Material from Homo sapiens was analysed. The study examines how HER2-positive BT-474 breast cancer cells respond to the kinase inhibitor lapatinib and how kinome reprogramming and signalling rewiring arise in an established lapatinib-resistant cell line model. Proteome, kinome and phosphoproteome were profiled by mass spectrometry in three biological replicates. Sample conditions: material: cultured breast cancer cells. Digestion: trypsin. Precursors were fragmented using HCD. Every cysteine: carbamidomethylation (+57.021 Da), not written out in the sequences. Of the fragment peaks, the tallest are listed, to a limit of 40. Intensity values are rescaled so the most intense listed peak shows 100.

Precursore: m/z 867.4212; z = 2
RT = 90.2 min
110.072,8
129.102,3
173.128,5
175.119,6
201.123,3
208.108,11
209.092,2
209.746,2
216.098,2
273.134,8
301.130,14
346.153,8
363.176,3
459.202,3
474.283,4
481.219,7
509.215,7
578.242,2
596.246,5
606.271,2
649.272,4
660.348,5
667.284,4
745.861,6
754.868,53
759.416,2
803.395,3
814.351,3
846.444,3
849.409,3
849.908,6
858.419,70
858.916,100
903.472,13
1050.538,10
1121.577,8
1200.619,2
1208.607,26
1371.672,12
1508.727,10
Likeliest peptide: QPHYSAFGSVGEWLR
Match confidence: 99%
PTMs: none | Monoisotopic mass: 1732.8322 Da | Precursor error: -2.5 ppm | Matched intensity: 91% | Bonds covered: 12 of 14 | Taxon: Homo sapiens | Precursor neutral mass: 1732.828 Da
Ion assignments:
110.072,8 (Imm-H)
129.102,3 (?)
173.128,5 (?)
175.119,6 (y1)
201.123,3 (?)
208.108,11 (b2-H2O)
209.092,2 (b2-NH3)
209.746,2 (?)
216.098,2 (?)
273.134,8 (internal HY-CO)
301.130,14 (internal HY)
346.153,8 (b3-NH3)
363.176,3 (b3)
459.202,3 (internal HYSA)
474.283,4 (y3)
481.219,7 (?)
509.215,7 (b4-NH3)
578.242,2 (?)
596.246,5 (b5-NH3)
606.271,2 (?)
649.272,4 (?)
660.348,5 (y5)
667.284,4 (b6-NH3)
745.861,6 (y13-H2O++)
754.868,53 (y13++)
759.416,2 (y6)
803.395,3 (y14++)
814.351,3 (b7-NH3)
846.444,3 (y7)
849.409,3 (?)
849.908,6 (?)
858.419,70 (parent-H2O++)
858.916,100 (parent-NH3++)
903.472,13 (y8)
1050.538,10 (y9)
1121.577,8 (y10)
1200.619,2 (?)
1208.607,26 (y11)
1371.672,12 (y12)
1508.727,10 (y13)